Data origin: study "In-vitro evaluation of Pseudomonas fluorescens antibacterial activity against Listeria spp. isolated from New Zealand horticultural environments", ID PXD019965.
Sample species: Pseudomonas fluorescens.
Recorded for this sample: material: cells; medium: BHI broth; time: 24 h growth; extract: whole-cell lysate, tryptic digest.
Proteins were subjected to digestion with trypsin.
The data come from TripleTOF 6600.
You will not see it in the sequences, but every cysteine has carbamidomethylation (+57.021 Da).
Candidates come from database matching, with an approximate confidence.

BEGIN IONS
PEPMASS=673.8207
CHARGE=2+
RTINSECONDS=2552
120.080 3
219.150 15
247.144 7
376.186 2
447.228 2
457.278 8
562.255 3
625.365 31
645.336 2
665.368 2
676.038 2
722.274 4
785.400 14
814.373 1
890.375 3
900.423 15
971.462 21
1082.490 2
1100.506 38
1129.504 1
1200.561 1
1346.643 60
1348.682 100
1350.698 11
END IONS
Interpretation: FVEADCPAPAAAK
Probability correct: 99%
PTMs: only the fixed ones | Elemental formula: C59H91N15O19S | Precursor error: -5.0 ppm | Share of listed intensity explained: 66% | Bonds covered: 7 of 12 | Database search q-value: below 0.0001 | Observed mass: 1345.627 Da | Residues the ladder does not order: F1-V2, P7-A8, P9-A11, A12-K13
Annotated peaks:
120.08 F immonium
219.15 a2
247.14 b2
376.19 b3
447.23 b4
457.28 y5
562.26 b5
625.37 y7
722.27 b6
785.40 y8
890.38 b8
900.42 y9
971.46 y10
1082.49 y11-H2O
1100.51 y11
1129.50 b11
1346.64 precursor